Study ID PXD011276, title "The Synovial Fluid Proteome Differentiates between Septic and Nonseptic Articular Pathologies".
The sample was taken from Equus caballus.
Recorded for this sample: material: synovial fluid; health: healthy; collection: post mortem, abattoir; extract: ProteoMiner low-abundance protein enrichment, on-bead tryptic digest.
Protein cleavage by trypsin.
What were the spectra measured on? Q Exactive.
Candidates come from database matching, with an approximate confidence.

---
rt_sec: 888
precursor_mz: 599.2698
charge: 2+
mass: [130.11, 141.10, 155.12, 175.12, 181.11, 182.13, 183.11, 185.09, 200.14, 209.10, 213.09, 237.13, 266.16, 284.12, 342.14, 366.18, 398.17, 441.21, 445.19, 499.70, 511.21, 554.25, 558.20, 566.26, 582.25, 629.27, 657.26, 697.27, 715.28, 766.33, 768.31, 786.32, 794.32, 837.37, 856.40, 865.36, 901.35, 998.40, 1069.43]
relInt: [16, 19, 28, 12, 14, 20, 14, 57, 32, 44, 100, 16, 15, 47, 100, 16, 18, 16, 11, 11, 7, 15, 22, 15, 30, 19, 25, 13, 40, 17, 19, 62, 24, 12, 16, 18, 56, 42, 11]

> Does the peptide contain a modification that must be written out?
Modified: yes (carbamidomethylation on C8).

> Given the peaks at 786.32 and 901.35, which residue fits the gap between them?
A residue mass of 115.03, that of aspartate (D), matches the observed gap of 115.03.

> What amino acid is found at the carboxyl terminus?
D = aspartate.

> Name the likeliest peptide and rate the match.
KAPDAGGC[+57.0215]VHAD, probability 0.99

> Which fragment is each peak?
- 181.11: int HA-CO
- 182.13: b2-H2O
- 183.11: b2-NH3
- 185.09: int PD-CO
- 200.14: b2
- 209.10: int HA
- 213.09: int PD
- 237.13: int VH
- 284.12: int APD
- 342.14: y3
- 398.17: int PDAGG
- 441.21: y4
- 499.70: y10²⁺
- 558.20: int PDAGGC[+57.0215]
- 697.27: y7-H2O
- 715.28: y7
- 768.31: y8-H2O
- 786.32: y8
- 856.40: b9
- 901.35: y9
- 998.40: y10
- 1069.43: y11

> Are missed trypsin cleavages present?
It contains 1, located after K1.